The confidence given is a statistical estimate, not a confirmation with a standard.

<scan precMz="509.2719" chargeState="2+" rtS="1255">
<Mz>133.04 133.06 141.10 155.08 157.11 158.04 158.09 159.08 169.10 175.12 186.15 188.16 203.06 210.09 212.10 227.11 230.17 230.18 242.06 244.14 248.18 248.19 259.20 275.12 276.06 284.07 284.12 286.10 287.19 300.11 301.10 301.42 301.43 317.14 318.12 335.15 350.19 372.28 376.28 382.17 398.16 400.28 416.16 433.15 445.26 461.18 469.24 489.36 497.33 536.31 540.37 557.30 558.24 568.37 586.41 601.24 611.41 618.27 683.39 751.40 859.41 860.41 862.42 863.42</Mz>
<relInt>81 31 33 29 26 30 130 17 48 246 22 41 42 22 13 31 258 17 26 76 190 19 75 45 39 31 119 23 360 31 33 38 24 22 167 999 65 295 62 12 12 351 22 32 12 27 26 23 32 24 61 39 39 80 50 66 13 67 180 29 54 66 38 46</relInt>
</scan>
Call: [TMT6plex]-GLPADC[Carbamidomethyl]R (99%)
Error: +1.6 ppm; Explained intensity: 72%; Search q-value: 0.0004; Protein: Serine/threonine-protein phosphatase 6 regulatory subunit 2 (Ppp6r2, Q8R3Q2); Protein's organism: Mus musculus; Order not fixed by the main ion series: none
Annotation: 175.12: y1 +R, 335.15: y2 +C[Carbamidomethyl], 618.27: y5 +PAD, 287.19: b1 +[TMT6plex]-G, 400.28: b2 +L, 497.33: b3 +P, 568.37: b4 +A, 683.39: b5 +D, 157.11: y1-18, 158.09: y1-17, 317.14: y2-18, 318.12: y2-17, 433.15: y3-17, 601.24: y5-17, 259.20: a1, 372.28: a2, 540.37: a4, 141.10: int PA-28, 169.10: int PA, 276.06: int DC[Carbamidomethyl], 284.12: int PAD, 133.04: C(cam) immonium, 230.17: whole tag

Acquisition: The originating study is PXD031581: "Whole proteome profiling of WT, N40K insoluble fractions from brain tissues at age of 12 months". This sample is of Mus musculus origin. Sample details: run type: fraction series; material: hippocampus; time: 12 months of age; extract: RIPA-insoluble fraction (8 M urea, 2% SDS); tmt mix: wild type and N40K transgenic; fraction: 33. Digestion: trypsin. MS instrument: Q Exactive HF | fragmentation: HCD.